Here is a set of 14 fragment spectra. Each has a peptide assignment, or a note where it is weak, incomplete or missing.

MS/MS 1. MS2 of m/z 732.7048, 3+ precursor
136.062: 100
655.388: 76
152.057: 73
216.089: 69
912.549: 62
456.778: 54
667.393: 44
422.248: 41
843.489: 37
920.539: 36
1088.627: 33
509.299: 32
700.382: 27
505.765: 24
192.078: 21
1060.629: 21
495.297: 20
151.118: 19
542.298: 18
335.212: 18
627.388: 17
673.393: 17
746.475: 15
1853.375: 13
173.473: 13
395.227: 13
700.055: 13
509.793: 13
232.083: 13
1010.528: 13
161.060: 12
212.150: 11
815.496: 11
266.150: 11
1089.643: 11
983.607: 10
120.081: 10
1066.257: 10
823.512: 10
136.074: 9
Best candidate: R[Label:13C(6)15N(4)]IDFIPVS[Phospho]PAPS[Phospho]PTR[Label:13C(6)15N(4)]GIGK[Label:13C(6)15N(2)]
Certainty: almost certain
Competing matches: none found
Elemental formula: C73[13C]18H152N16[15N]10O31P2
Theoretical neutral mass: 2195.0899 Da
Protein match: PPP2R1A-PPP2R2A-interacting phosphatase regulator 1 (PABIR1, Q96E09)
Assignments: 212.150 y2 +GK[Label:13C(6)15N(2)]; 746.475 y7; 1010.528 y9 +PS[Phospho]; 505.765 y9++; 395.227 b3 +R[Label:13C(6)15N(4)]ID; 542.298 b4 +F; 655.388 b5 +I; 815.496 y8-H3PO4; 912.549 y9-H3PO4; 456.778 y9-H3PO4++; 983.607 y10-H3PO4; 920.539 b8-H3PO4; 509.299 b9-H3PO4++; 1088.627 b10-H3PO4; 627.388 a5; 700.055 precursor-H3PO4+++; 266.150 int(PAP); 422.248 int(PTR[Label:13C(6)15N(4)]G); 120.081 Imm-F; 509.793 b9-H3PO4++ isotope; 700.382 precursor-H3PO4+++ isotope; 1089.643 b10-H3PO4 isotope

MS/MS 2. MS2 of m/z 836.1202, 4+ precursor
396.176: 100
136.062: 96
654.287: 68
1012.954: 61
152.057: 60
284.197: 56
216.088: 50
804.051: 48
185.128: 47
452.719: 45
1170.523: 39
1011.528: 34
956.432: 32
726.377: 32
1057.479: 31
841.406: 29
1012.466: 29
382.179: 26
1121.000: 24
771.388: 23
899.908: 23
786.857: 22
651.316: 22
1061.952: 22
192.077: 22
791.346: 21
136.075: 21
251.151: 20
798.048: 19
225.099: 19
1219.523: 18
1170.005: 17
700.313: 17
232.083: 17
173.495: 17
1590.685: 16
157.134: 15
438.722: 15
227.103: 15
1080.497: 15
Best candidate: unknown

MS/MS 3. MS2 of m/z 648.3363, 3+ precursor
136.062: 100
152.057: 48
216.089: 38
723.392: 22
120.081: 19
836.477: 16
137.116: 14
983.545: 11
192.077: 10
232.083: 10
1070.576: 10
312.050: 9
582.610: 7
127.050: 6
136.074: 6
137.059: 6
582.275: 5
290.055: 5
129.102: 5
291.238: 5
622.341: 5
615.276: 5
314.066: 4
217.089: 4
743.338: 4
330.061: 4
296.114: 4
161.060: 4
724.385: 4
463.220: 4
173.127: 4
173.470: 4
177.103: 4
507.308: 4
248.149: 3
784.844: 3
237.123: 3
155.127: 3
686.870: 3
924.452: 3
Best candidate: QK[Label:13C(6)15N(2)]S[Phospho]LTNLSFLTDSEK[Label:13C(6)15N(2)]K[Label:13C(6)15N(2)]
Certainty: more likely than not
Competing matches: QK[Label:13C(6)15N(2)]SLT[Phospho]NLSFLTDSEK[Label:13C(6)15N(2)]K[Label:13C(6)15N(2)] (less likely)
Localization is not certain.
Protein match: Neuron navigator 1 (NAV1, Q8NEY1)
Assignments under the best match: 155.127 y1 +K[Label:13C(6)15N(2)]; 291.238 y2 +K[Label:13C(6)15N(2)]; 507.308 y4 +SE; 622.341 y5 +D; 723.392 y6 +T; 836.477 y7 +L; 983.545 y8 +F; 1070.576 y9 +S; 137.116 y1-H2O; 248.149 b2-NH3; 120.081 Imm-F; 724.385 y6 isotope

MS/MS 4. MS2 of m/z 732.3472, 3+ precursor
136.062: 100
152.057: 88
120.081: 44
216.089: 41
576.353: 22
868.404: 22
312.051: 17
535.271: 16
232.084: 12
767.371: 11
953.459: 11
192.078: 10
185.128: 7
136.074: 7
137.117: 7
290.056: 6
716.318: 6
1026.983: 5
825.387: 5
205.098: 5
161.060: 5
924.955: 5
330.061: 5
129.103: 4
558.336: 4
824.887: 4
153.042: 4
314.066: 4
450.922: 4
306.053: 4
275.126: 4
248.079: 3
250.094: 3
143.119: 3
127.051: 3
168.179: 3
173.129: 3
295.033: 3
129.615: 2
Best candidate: no reliable match

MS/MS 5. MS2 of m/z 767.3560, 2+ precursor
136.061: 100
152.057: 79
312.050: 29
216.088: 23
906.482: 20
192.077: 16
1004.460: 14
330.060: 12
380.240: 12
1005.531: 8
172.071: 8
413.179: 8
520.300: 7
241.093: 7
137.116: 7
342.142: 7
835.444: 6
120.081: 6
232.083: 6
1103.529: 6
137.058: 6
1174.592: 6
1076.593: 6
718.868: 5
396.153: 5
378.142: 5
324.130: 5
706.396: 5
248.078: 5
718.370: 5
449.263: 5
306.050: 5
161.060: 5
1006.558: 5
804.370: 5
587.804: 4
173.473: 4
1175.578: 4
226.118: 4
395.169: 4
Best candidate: NGSTAVAESVAS[Phospho]PQK[Label:13C(6)15N(2)]
Certainty: almost certain
Competing matches: none found
Elemental formula: C53[13C]6H101N16[15N]2O27P
Theoretical neutral mass: 1532.6963 Da
Protein match: TP53-binding protein 1 (TP53BP1, Q12888)
Assignments: 380.240 y3 +PQK[Label:13C(6)15N(2)]; 804.370 y7; 1004.460 y9 +AE; 1103.529 y10 +V; 1174.592 y11 +A; 587.804 y11++; 172.071 b2 +NG; 137.116 y1-H2O; 449.263 y4-H3PO4; 520.300 y5-H3PO4; 706.396 y7-H3PO4; 835.444 y8-H3PO4; 906.482 y9-H3PO4; 1005.531 y10-H3PO4; 1076.593 y11-H3PO4; 241.093 b3-H2O; 342.142 b4-H2O; 413.179 b5-H2O; 718.370 precursor-H3PO4++; 718.868 precursor-H3PO4++ isotope; 1175.578 y11 isotope

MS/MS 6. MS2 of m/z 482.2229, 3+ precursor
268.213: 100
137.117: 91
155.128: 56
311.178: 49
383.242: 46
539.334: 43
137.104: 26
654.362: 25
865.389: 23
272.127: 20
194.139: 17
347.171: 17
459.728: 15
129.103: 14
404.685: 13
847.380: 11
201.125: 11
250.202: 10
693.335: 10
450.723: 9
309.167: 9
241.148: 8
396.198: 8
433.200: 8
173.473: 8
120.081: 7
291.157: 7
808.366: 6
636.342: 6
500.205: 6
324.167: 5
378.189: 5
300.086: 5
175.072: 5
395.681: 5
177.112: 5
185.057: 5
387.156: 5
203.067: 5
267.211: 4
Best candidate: GK[Label:13C(6)15N(2)]DSLS[Phospho]DDGVDLK[Label:13C(6)15N(2)]
Certainty: highly likely
Competing matches: GK[Label:13C(6)15N(2)]DS[Phospho]LSDDGVDLK[Label:13C(6)15N(2)] (less likely)
Localization is not certain.
Elemental formula: C43[13C]12H94N11[15N]4O27P
Theoretical neutral mass: 1443.6465 Da
Protein match: Tyrosine-protein kinase Lyn (LYN, P07948)
Assignments under the best match: 155.128 y1 +K[Label:13C(6)15N(2)]; 268.213 y2 +L; 383.242 y3 +D; 539.334 y5 +GV; 654.362 y6 +D; 194.139 b2 +GK[Label:13C(6)15N(2)]; 309.167 b3 +D; 396.198 b4 +S; 137.117 y1-H2O; 250.202 y2-H2O; 636.342 y6-H2O; 177.112 b2-NH3; 291.157 b3-H2O; 378.189 b4-H2O; 693.335 b7-H3PO4; 347.171 b7-H3PO4++; 387.156 b7-H2O++; 808.366 b8-H3PO4; 404.685 b8-H3PO4++; 865.389 b9-H3PO4; 433.200 b9-H3PO4++; 175.072 int(DS-CO); 185.057 int(DS-H2O); 201.125 int(SL); 203.067 int(DS); 272.127 int(DGV)

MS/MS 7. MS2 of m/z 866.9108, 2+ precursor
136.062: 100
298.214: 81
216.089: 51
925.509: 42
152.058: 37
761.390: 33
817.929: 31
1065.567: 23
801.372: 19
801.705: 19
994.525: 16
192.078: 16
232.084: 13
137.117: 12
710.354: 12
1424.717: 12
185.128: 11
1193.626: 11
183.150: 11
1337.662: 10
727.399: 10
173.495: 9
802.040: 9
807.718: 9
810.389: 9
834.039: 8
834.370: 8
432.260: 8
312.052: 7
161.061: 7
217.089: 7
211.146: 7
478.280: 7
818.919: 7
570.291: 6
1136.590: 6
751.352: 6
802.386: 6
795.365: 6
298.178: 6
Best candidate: LPSGSGAAS[Phospho]PTGSAVDIR[Label:13C(6)15N(4)]
Certainty: almost certain
Competing matches: none found
Elemental formula: C62[13C]6H116N17[15N]4O29P
Theoretical neutral mass: 1731.8068 Da
Protein match: Neuroblast differentiation-associated protein AHNAK (AHNAK, Q09666)
Assignments: 185.128 y1 +R[Label:13C(6)15N(4)]; 298.214 y2 +I; 727.399 y7; 925.509 y9 +PT; 211.146 b2 +LP; 298.178 b3 +S; 570.291 b7; 994.525 y10-H3PO4; 1065.567 y11-H3PO4; 1136.590 y12-H3PO4; 1193.626 y13-H3PO4; 1424.717 y16-H3PO4; 761.390 y17-H3PO4++; 801.372 y17-H2O++; 710.354 b9-H3PO4; 183.150 a2; 817.929 precursor-H3PO4++

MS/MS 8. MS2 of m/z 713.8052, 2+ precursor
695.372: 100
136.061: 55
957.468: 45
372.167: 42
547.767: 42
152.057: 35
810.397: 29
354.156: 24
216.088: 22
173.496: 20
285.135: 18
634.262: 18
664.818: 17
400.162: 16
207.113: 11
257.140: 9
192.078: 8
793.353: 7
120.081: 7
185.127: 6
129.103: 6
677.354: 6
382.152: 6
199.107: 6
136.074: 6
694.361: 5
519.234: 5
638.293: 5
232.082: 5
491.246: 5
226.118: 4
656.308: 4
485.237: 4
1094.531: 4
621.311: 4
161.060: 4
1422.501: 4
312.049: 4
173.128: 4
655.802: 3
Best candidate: SFHFDPLS[Phospho]SGSR[Label:13C(6)15N(4)]
Certainty: about even
Competing matches: SFHFDPLSS[Phospho]GSR[Label:13C(6)15N(4)] (less likely); SFHFDPLSSGS[Phospho]R[Label:13C(6)15N(4)] (less likely)
Localization is not certain.
Protein match: Palmitoyltransferase ZDHHC5 (ZDHHC5, Q9C0B5)
Assignments under the best match: 185.127 y1 +R[Label:13C(6)15N(4)]; 793.353 y7; 372.167 b3 +SFH; 519.234 b4 +F; 634.262 b5 +D; 485.237 y5-H3PO4; 695.372 y7-H3PO4; 810.397 y8-H3PO4; 957.468 y9-H3PO4; 1094.531 y10-H3PO4; 547.767 y10-H3PO4++; 354.156 b3-H2O; 207.113 a2; 491.246 a4; 664.818 precursor-H3PO4++; 257.140 int(FH-CO); 285.135 int(FH); 400.162 int(HFD); 120.081 Imm-F

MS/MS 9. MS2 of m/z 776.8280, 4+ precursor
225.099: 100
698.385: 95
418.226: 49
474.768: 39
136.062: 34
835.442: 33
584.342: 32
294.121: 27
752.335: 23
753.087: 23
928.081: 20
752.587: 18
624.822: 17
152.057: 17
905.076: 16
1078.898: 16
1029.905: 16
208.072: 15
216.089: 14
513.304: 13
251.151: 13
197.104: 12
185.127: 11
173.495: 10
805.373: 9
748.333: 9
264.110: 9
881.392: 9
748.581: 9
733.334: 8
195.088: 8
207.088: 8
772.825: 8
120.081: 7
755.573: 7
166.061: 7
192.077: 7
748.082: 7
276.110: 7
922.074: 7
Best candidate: unknown

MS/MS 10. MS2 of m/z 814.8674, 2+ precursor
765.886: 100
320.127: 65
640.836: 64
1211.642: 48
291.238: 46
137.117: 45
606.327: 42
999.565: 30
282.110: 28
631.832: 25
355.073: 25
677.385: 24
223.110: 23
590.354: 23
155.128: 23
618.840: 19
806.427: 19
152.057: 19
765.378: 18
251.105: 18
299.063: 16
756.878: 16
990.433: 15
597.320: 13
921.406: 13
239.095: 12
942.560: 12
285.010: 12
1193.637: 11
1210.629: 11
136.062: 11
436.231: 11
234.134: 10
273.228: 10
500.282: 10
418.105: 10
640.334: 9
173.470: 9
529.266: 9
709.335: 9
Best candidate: SYS[Phospho]PDGK[Label:13C(6)15N(2)]ESPSDK[Label:13C(6)15N(2)]K[Label:13C(6)15N(2)]
Certainty: almost certain
Competing matches: none found
Elemental formula: C46[13C]18H102N11[15N]6O29P
Theoretical neutral mass: 1627.7193 Da
Protein match: Matrin-3 (MATR3, P43243)
Assignments: 155.128 y1 +K[Label:13C(6)15N(2)]; 291.238 y2 +K[Label:13C(6)15N(2)]; 590.354 y5 +PSD; 677.385 y6 +S; 806.427 y7 +E; 999.565 y9 +GK[Label:13C(6)15N(2)]; 500.282 y9++; 1211.642 y11 +PD; 606.327 y11++; 251.105 b2 +SY; 418.105 b3 +S[Phospho]; 137.117 y1-H2O; 273.228 y2-H2O; 1193.637 y11-H2O; 597.320 y11-H2O++; 640.836 y12-H3PO4++; 320.127 b3-H3PO4; 223.110 a2; 765.886 precursor-H3PO4++; 436.231 int(PSDK[Label:13C(6)15N(2)])

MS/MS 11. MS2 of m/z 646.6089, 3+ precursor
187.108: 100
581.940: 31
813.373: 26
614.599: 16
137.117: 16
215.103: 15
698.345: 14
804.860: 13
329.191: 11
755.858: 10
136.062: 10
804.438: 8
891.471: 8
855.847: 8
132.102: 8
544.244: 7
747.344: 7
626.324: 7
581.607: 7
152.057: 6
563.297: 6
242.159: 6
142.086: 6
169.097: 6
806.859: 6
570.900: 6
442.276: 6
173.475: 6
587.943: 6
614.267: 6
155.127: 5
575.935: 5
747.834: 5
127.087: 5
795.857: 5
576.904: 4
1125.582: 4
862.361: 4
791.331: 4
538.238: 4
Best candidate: DVDDGSGS[Phospho]PHSPHQLSSK[Label:13C(6)15N(2)]
Certainty: highly likely
Competing matches: DVDDGS[Phospho]GSPHSPHQLSSK[Label:13C(6)15N(2)] (less likely)
Localization is not certain.
Elemental formula: C69[13C]6H117N22[15N]2O34P
Theoretical neutral mass: 1936.8044 Da
Protein match: Serine/threonine-protein kinase WNK1 (WNK1, Q9H4A3)
Assignments under the best match: 155.127 y1 +K[Label:13C(6)15N(2)]; 242.159 y2 +S; 329.191 y3 +S; 442.276 y4 +L; 804.438 y7 +PHQ; 891.471 y8 +S; 1125.582 y10 +PH; 563.297 y10++; 747.344 y14++; 862.361 y16++ +DD; 215.103 b2 +DV; 137.117 y1-H2O; 626.324 y12-H3PO4++; 698.345 y14-H3PO4++; 755.858 y15-H3PO4++; 813.373 y16-H3PO4++; 187.108 a2; 747.834 y14++ isotope

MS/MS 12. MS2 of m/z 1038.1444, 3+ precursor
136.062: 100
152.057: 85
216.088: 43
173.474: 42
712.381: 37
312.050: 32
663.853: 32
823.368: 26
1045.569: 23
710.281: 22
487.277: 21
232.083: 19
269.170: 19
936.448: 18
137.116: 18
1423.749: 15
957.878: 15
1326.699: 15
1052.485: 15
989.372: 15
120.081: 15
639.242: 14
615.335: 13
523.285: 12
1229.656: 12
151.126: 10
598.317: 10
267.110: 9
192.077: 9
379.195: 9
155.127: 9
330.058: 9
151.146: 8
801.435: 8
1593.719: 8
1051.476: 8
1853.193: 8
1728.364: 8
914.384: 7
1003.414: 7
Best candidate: HEDEQALLDQNS[Phospho]QTPPPSPFSVQAFNK[Label:13C(6)15N(2)]
Certainty: more likely than not
Competing matches: HEDEQALLDQNSQT[Phospho]PPPSPFSVQAFNK[Label:13C(6)15N(2)] (less likely)
Localization is not certain.
Protein match: E3 ubiquitin-protein ligase MYCBP2 (MYCBP2, O75592)
Assignments under the best match: 155.127 y1 +K[Label:13C(6)15N(2)]; 269.170 y2 +N; 487.277 y4 +AF; 615.335 y5 +Q; 801.435 y7 +SV; 1045.569 y9 +PF; 523.285 y9++; 1229.656 y11 +PS; 1326.699 y12 +P; 663.853 y12++; 1423.749 y13 +P; 712.381 y13++; 267.110 b2 +HE; 639.242 b5 +DEQ; 710.281 b6 +A; 823.368 b7 +L; 936.448 b8 +L; 1051.476 b9 +D; 137.116 y1-H2O; 598.317 y5-NH3; 379.195 int(PPPS); 120.081 Imm-F

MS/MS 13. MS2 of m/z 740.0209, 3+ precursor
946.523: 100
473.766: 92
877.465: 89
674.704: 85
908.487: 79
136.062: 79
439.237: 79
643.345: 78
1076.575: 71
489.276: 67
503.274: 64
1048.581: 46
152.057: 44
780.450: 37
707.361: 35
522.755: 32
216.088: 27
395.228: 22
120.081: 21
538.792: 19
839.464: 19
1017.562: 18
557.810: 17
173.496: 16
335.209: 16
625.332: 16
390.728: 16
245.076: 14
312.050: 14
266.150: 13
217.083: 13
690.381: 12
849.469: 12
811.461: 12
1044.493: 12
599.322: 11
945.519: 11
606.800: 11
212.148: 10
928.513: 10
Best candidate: R[Label:13C(6)15N(4)]IDFTPVS[Phospho]PAPS[Phospho]PTR[Label:13C(6)15N(4)]GFGK[Label:13C(6)15N(2)]
Certainty: almost certain
Competing matches: none found
Elemental formula: C74[13C]18H146N16[15N]10O32P2
Theoretical neutral mass: 2217.0379 Da
Protein match: PABIR family member 2 (PABIR2, Q7Z309)
Assignments: 212.148 y2 +GK[Label:13C(6)15N(2)]; 780.450 y7; 390.728 y7++; 1044.493 y9 +PS[Phospho]; 522.755 y9++; 606.800 y11++ +PA; 395.228 b3 +R[Label:13C(6)15N(4)]ID; 643.345 b5 +FT; 839.464 b7 +PV; 849.469 y8-H3PO4; 946.523 y9-H3PO4; 473.766 y9-H3PO4++; 1017.562 y10-H3PO4; 557.810 y11-H3PO4++; 625.332 b5-H2O; 908.487 b8-H3PO4; 503.274 b9-H3PO4++; 1076.575 b10-H3PO4; 538.792 b10-H3PO4++; 811.461 a7; 707.361 precursor-H3PO4+++; 266.150 int(PAP); 120.081 Imm-F

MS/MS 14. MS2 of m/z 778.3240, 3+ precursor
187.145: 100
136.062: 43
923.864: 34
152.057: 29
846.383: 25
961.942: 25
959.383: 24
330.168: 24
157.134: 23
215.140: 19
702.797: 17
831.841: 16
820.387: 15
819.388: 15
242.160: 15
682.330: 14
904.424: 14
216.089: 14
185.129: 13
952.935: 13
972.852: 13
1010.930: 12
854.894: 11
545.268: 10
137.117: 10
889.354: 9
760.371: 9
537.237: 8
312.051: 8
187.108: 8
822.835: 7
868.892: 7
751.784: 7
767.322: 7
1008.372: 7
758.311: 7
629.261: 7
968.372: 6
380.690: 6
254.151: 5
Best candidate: no reliable match

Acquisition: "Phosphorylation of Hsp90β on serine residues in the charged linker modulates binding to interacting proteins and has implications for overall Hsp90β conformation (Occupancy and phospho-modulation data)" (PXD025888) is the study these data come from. The sample analysed here came from Homo sapiens. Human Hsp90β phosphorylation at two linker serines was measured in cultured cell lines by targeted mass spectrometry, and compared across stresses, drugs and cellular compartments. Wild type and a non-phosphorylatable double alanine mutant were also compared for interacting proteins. Measured on Orbitrap Fusion.